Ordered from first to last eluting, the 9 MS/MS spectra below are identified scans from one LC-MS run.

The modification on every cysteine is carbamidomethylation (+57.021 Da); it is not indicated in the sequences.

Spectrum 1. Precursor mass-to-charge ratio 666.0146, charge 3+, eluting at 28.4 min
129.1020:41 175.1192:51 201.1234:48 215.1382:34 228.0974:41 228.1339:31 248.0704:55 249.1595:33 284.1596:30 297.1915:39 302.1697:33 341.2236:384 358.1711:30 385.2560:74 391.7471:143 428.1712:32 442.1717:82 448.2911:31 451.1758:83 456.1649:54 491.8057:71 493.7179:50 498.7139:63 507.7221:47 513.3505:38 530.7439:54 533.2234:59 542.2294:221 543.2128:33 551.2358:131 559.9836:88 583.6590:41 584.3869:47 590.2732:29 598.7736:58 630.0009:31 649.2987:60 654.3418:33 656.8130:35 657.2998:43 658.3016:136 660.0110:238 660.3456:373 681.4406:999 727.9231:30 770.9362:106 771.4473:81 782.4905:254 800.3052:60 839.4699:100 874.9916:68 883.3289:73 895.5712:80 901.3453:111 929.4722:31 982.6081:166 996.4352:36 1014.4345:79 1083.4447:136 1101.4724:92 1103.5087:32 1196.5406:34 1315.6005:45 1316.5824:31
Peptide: SCAHSEQTLSLTPAKPIR - 99%
Calculated monoisotopic mass: 1995.0208 Da
Precursor error: +0.6 ppm
Share of listed intensity explained: 87%
Bond coverage: 13 of 17
Ions assigned:
mz,ion
175.1192,y1
201.1234,int LS
215.1382,int TL
248.0704,b2
284.1596,int TLS-H2O
297.1915,int PAK
302.1697,int TLS
341.2236,y6²⁺
385.2560,y3
391.7471,y7²⁺
428.1712,a4
442.1717,b8-H2O²⁺
448.2911,y8²⁺
451.1758,b8²⁺
456.1649,b4
491.8057,y9²⁺
498.7139,b9-H2O²⁺
507.7221,b9²⁺
513.3505,y4
542.2294,b10-H2O²⁺
551.2358,b10²⁺
559.9836,y15³⁺
583.6590,y16³⁺
584.3869,y5
598.7736,b11-H2O²⁺
649.2987,b12-H2O²⁺
658.3016,b12²⁺
660.0110,precursor-H2O³⁺
660.3456,precursor-NH3³⁺
681.4406,y6
770.9362,y14²⁺
782.4905,y7
800.3052,b7
839.4699,y15²⁺
874.9916,y16²⁺
883.3289,b8-H2O
895.5712,y8
901.3453,b8
982.6081,y9
996.4352,b9-H2O
1014.4345,b9
1083.4447,b10-H2O
1101.4724,b10
1196.5406,b11-H2O
1315.6005,b12

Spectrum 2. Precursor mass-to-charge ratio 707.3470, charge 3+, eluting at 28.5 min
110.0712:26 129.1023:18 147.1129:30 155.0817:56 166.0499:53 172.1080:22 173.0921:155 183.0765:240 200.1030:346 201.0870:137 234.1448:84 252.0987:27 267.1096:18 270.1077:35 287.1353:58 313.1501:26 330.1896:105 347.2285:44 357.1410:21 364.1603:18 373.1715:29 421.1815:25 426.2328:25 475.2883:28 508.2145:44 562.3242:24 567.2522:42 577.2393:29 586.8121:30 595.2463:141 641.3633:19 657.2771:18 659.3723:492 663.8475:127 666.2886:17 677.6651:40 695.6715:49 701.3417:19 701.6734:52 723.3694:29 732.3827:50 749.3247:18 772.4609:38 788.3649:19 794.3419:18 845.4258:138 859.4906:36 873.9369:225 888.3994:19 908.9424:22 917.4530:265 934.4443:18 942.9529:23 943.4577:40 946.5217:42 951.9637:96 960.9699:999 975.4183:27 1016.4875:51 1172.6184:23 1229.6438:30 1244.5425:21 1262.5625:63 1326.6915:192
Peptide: AQSSGPEHPGPESSLPSGALSK - 99%
Calculated monoisotopic mass: 2119.0182 Da
Precursor error: +0.5 ppm
Share of listed intensity explained: 80%
Bond coverage: 17 of 21
Ions assigned:
mz,ion
110.0712,immonium H
129.1023,y1-H2O
147.1129,y1
155.0817,int GP
172.1080,a2
183.0765,b2-NH3
200.1030,b2
234.1448,y2
267.1096,int EH
270.1077,b3-NH3
287.1353,b3
313.1501,int PSGA
330.1896,y7²⁺
347.2285,y3
357.1410,b4-NH3
364.1603,int PEH
421.1815,int GPEH
426.2328,int PSGAL
475.2883,y5
562.3242,y6
586.8121,y12²⁺
641.3633,y7-H2O
659.3723,y7
663.8475,y14²⁺
701.3417,precursor-H2O³⁺
701.6734,precursor-NH3³⁺
723.3694,y15-H2O²⁺
732.3827,y15²⁺
772.4609,y8
794.3419,b8
845.4258,y17²⁺
859.4906,y9
873.9369,y18²⁺
908.9424,y19-NH3²⁺
917.4530,y19²⁺
946.5217,y10
951.9637,y20-H2O²⁺
960.9699,y20²⁺
1016.4875,y21-NH3²⁺
1172.6184,y12
1229.6438,y13
1326.6915,y14

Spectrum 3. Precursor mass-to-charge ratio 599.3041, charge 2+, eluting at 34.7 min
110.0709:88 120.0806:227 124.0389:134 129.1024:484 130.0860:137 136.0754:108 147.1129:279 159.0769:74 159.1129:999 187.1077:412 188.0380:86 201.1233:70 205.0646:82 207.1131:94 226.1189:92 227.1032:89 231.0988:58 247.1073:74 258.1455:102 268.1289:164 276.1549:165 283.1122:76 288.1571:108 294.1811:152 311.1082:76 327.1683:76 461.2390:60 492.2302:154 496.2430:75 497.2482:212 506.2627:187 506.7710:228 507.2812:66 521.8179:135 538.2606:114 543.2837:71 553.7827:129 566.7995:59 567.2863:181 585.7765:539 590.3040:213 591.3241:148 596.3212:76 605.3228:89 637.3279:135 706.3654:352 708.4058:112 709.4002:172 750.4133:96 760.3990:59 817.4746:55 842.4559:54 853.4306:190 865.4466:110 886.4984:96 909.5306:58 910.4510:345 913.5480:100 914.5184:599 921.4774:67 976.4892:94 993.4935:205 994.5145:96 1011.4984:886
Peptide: SVTGFTITDEK - 99%
Calculated monoisotopic mass: 1196.5925 Da
Precursor error: +1.0 ppm
Share of listed intensity explained: 48%
Bond coverage: 6 of 10
Ions assigned:
mz,ion
120.0806,immonium F
129.1024,y1-H2O
130.0860,y1-NH3
147.1129,y1
159.0769,int TG
159.1129,a2
187.1077,b2
201.1233,int VT
258.1455,y2-H2O
276.1549,y2
288.1571,b3
327.1683,b4-H2O
492.2302,y4
497.2482,y9-H2O²⁺
590.3040,precursor-H2O²⁺
853.4306,y7
910.4510,y8
993.4935,y9-H2O
1011.4984,y9

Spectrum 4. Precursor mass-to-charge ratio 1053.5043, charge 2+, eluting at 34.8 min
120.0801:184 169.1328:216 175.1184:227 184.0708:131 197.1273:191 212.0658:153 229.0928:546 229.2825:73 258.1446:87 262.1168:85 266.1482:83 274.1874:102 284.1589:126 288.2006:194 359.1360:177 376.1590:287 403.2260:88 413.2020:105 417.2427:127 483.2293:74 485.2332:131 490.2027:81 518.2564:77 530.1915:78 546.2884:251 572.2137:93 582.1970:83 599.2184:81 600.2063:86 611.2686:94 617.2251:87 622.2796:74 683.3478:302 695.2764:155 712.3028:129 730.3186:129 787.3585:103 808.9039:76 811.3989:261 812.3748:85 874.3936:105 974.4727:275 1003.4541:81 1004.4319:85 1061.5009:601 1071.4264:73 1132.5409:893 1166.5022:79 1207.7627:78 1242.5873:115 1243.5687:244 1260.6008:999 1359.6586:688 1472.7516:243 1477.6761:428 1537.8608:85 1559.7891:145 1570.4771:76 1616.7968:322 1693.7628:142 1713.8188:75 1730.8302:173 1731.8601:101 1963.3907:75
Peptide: NNFNGSLVQASYQHEELR - 99%
Calculated monoisotopic mass: 2104.9926 Da
Precursor error: +0.7 ppm
Share of listed intensity explained: 69%
Bond coverage: 16 of 17
Ions assigned:
mz,ion
120.0801,immonium F
175.1184,y1
212.0658,b2-NH3
229.0928,b2
258.1446,int GSL
262.1168,int NF
288.2006,y2
359.1360,b3-NH3
376.1590,b3
417.2427,y3
490.2027,b4
530.1915,b5-NH3
546.2884,y4
617.2251,b6-NH3
622.2796,y10-NH3²⁺
683.3478,y5
730.3186,b7-NH3
808.9039,y14²⁺
811.3989,y6
974.4727,b9
1061.5009,y8
1132.5409,b11
1242.5873,y10-H2O
1243.5687,y10-NH3
1260.6008,y10
1359.6586,y11
1472.7516,y12
1559.7891,y13
1616.7968,y14
1713.8188,y15-NH3
1730.8302,y15

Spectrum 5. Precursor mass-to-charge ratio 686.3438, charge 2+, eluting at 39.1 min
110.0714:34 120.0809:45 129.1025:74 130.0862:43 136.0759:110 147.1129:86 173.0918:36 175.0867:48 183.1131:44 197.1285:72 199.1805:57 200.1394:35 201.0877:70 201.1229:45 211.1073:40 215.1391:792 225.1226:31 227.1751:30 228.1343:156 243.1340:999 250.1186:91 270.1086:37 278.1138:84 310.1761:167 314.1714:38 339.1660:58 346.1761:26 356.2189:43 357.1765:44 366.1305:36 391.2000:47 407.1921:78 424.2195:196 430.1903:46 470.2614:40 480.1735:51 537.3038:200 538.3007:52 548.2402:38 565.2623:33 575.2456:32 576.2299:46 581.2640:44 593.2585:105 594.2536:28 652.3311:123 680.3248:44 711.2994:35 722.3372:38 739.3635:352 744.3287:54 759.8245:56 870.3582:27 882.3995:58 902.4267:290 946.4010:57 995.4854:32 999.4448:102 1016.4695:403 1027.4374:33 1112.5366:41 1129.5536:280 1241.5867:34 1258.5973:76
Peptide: IEINYSDLNYK - 99%
Calculated monoisotopic mass: 1370.6718 Da
Precursor error: +0.9 ppm
Share of listed intensity explained: 78%
Bond coverage: 10 of 10
Ions assigned:
mz,ion
129.1025,y1-H2O
130.0862,y1-NH3
136.0759,immonium Y
147.1129,y1
200.1394,int IN-CO
215.1391,a2
225.1226,b2-H2O
228.1343,int IN
243.1340,b2
250.1186,int NY-CO
278.1138,int NY
310.1761,y2
339.1660,int EIN-H2O
356.2189,b3
357.1765,int EIN
366.1305,int YSD
391.2000,int INY
407.1921,y3-NH3
424.2195,y3
430.1903,int SDLN
470.2614,b4
480.1735,int NYSD
537.3038,y4
652.3311,y5
722.3372,y6-NH3
739.3635,y6
902.4267,y7
999.4448,y8-NH3
1016.4695,y8
1112.5366,y9-NH3
1129.5536,y9
1258.5973,y10

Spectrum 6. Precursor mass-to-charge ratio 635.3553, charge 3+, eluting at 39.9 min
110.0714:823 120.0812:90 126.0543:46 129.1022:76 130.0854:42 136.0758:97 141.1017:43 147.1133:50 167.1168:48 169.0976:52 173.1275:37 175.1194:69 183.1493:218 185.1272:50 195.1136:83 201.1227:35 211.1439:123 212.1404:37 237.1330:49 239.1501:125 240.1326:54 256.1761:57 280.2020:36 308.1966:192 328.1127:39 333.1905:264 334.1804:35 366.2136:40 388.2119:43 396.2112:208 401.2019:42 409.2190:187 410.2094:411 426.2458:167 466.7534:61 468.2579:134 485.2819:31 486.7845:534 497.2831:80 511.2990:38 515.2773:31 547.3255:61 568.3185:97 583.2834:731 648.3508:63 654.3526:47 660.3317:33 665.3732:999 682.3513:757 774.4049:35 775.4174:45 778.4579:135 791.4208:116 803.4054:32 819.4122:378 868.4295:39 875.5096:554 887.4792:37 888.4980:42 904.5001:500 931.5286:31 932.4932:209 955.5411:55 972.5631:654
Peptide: VRPDDVHLPPLPAAPGPR - 99%
Calculated monoisotopic mass: 1903.0428 Da
Precursor error: +0.7 ppm
Share of listed intensity explained: 88%
Bond coverage: 13 of 17
Ions assigned:
mz,ion
110.0714,immonium H
141.1017,int PA-CO
167.1168,int PP-CO
169.0976,int PA
175.1194,y1
183.1493,int LP-CO
195.1136,int PP
211.1439,int LP
237.1330,int VH
239.1501,b2-NH3
240.1326,int PAA
256.1761,b2
308.1966,int LPP
328.1127,int PDD
333.1905,y7²⁺
401.2019,b7-H2O²⁺
409.2190,y4-NH3
410.2094,b7²⁺
426.2458,y4
466.7534,b8²⁺
468.2579,b4
486.7845,y10²⁺
497.2831,y5
515.2773,b9²⁺
547.3255,int PPLPAA
568.3185,y6
583.2834,b5
648.3508,y7-NH3
654.3526,a6
665.3732,y7
682.3513,b6
778.4579,y8
791.4208,a7
819.4122,b7
875.5096,y9
904.5001,a8
932.4932,b8
955.5411,y10-NH3
972.5631,y10

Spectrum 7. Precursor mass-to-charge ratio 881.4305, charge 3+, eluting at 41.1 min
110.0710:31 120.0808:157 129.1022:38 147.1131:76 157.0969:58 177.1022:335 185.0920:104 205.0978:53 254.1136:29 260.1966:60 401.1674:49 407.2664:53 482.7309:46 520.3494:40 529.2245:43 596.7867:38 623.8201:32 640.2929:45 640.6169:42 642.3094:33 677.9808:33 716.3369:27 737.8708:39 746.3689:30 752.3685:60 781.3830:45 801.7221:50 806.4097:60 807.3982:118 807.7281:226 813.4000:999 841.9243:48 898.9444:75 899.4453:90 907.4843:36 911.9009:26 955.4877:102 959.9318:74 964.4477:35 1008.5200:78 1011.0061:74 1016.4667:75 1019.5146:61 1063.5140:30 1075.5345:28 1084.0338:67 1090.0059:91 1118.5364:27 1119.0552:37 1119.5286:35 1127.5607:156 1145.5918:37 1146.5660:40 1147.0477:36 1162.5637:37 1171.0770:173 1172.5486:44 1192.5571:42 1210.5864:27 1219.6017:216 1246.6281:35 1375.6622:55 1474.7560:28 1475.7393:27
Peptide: GFPSSEQLNAHVETHTEEELFIK - 99%
Calculated monoisotopic mass: 2641.2660 Da
Precursor error: +1.4 ppm
Share of listed intensity explained: 74%
Bond coverage: 19 of 22
Ions assigned:
mz,ion
110.0710,immonium H
120.0808,immonium F
129.1022,y1-H2O
147.1131,y1
157.0969,int PS-CO
177.1022,a2
185.0920,int PS
205.0978,b2
260.1966,y2
401.1674,int PSSE
407.2664,y3
520.3494,y4
529.2245,int PSSEQ
623.8201,y10²⁺
642.3094,int PSSEQL
737.8708,y12²⁺
806.4097,y13²⁺
813.4000,y21³⁺
841.9243,y14²⁺
898.9444,y15²⁺
899.4453,y15²⁺+i
907.4843,y7
955.4877,y16²⁺
1008.5200,y8
1011.0061,y17-NH3²⁺
1019.5146,y17²⁺
1075.5345,y18-NH3²⁺
1084.0338,y18²⁺
1118.5364,y19-H2O²⁺
1119.0552,y19-NH3²⁺
1127.5607,y19²⁺
1145.5918,y9
1162.5637,y20-NH3²⁺
1171.0770,y20²⁺
1210.5864,y21-H2O²⁺
1219.6017,y21²⁺
1246.6281,y10
1375.6622,y11
1474.7560,y12

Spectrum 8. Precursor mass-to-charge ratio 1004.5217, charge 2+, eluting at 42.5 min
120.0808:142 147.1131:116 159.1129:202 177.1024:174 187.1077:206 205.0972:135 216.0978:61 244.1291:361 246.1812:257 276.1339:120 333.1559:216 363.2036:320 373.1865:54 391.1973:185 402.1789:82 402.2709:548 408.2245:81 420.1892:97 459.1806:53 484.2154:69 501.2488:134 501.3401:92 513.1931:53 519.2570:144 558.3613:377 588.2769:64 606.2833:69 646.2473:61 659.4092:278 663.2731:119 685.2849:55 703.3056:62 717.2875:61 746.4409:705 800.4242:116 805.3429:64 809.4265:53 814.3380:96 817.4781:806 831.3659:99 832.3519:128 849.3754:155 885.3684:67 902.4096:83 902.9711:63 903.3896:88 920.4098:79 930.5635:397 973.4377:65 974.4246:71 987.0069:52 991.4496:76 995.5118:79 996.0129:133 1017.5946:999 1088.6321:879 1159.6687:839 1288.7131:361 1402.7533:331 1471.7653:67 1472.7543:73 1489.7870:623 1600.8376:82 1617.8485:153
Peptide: SVGFQSNEAASLASTGVGVVK - 99%
Calculated monoisotopic mass: 2007.0273 Da
Precursor error: +0.8 ppm
Share of listed intensity explained: 92%
Bond coverage: 18 of 20
Ions assigned:
mz,ion
120.0808,immonium F
147.1131,y1
159.1129,a2
177.1024,int GF-CO
187.1077,b2
205.0972,int GF
216.0978,int QS
244.1291,b3
246.1812,y2
276.1339,int FQ
333.1559,int GFQ
363.2036,a4
373.1865,b4-H2O
391.1973,b4
402.2709,y4
420.1892,int GFQS
459.1806,int QSNE
501.2488,b5-H2O
501.3401,y5
519.2570,b5
558.3613,y6
588.2769,b6-H2O
606.2833,b6
659.4092,y7
703.3056,b7-NH3
746.4409,y8
800.4242,y17-H2O²⁺
809.4265,y17²⁺
817.4781,y9
831.3659,b8-H2O
832.3519,b8-NH3
849.3754,b8
902.4096,b9-H2O
903.3896,b9-NH3
920.4098,b9
930.5635,y10
973.4377,b10-H2O
974.4246,b10-NH3
991.4496,b10
995.5118,precursor-H2O²⁺
996.0129,precursor-NH3²⁺
1017.5946,y11
1088.6321,y12
1159.6687,y13
1288.7131,y14
1402.7533,y15
1471.7653,y16-H2O
1472.7543,y16-NH3
1489.7870,y16
1617.8485,y17

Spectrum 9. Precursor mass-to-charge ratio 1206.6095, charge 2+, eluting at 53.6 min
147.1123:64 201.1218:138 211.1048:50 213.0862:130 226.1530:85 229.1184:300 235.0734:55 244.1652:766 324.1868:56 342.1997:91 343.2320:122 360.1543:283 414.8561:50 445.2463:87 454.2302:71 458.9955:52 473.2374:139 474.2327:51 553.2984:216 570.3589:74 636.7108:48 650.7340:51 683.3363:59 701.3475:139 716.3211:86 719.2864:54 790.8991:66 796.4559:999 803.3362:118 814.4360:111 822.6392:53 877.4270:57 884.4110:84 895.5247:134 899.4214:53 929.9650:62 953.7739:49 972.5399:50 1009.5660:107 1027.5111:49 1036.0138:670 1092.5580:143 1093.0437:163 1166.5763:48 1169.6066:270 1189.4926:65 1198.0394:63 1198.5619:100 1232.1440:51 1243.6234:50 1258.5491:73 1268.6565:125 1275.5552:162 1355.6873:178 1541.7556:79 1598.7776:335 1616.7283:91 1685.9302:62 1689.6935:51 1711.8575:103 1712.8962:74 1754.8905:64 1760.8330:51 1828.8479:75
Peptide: EVIPDFLGGESVCNVPEGGLVPK - 99%
Calculated monoisotopic mass: 2411.2043 Da
Precursor error: +0.1 ppm
Share of listed intensity explained: 74%
Bond coverage: 16 of 22
Ions assigned:
mz,ion
147.1123,y1
201.1218,a2
211.1048,b2-H2O
213.0862,int PD
226.1530,y2-H2O
229.1184,b2
244.1652,y2
324.1868,b3-H2O
342.1997,b3
343.2320,y3
360.1543,int PDF
454.2302,int PEGGL
473.2374,int IPDF
553.2984,int PEGGLV
570.3589,y6
683.3363,b6-H2O
701.3475,b6
790.8991,y16-H2O²⁺
796.4559,y8
814.4360,b7
895.5247,y9
929.9650,y18²⁺
1009.5660,y10
1027.5111,y20-NH3²⁺
1036.0138,y20²⁺
1092.5580,y21²⁺
1169.6066,y11
1243.6234,b12
1268.6565,y12
1355.6873,y13
1541.7556,y15
1598.7776,y16
1711.8575,y17

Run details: Recorded for this sample: run type: standard. Fragmentation method: HCD. Origin: chemical peptide synthesis.